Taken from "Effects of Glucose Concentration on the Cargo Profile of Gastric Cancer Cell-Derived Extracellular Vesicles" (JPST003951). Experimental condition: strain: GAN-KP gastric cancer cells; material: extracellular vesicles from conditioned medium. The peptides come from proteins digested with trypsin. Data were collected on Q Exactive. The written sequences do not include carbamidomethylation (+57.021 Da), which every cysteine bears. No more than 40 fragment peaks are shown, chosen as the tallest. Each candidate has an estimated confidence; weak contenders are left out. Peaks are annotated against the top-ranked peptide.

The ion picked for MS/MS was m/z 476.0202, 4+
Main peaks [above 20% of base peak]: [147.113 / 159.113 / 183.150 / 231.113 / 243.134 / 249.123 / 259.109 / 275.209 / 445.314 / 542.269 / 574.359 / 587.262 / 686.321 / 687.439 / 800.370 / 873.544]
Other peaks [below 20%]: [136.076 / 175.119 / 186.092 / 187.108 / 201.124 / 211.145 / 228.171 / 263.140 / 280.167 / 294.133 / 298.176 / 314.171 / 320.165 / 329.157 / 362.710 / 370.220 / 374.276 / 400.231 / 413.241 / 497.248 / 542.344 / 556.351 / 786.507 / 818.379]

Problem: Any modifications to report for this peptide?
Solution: No modifications to list.

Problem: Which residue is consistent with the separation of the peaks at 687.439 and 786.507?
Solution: Measured gap 99.068 versus residue mass 99.068: a match to valine (V).

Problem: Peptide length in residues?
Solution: It contains 17 residues.

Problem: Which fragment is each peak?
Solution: y1 (147.113) | y2 (275.209) | y3 (374.276) | y4 (445.314) | y5 (574.359) | y6 (687.439) | y7 (786.507) | y8 (873.544) | y10^2+ (542.344) | b7 (818.379) | y5-18 (556.351) | b2-18 (259.109) | b5-18 (587.262) | b5-18^2+ (294.133) | b6-18 (686.321) | b7-18 (800.370) | a2 (249.123) | int(SV-28) (159.113) | int(PL-28) (183.150) | int(SV) (187.108) | int(LS) (201.124) | int(PL) (211.145) | int(VK) (228.171) | int(LE) (243.134) | int(PLS-18) (280.167) | int(PLS) (298.176) | int(LEA) (314.171) | int(GDR) (329.157) | int(RVN) (370.220) | int(VLEA) (413.241)

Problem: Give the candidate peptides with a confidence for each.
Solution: EFGDRVNPLSVLEAVKK
Estimated probability: 0.99

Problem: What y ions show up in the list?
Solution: y1, y2, y3, y4, y5, y6, y7, y8 and y10.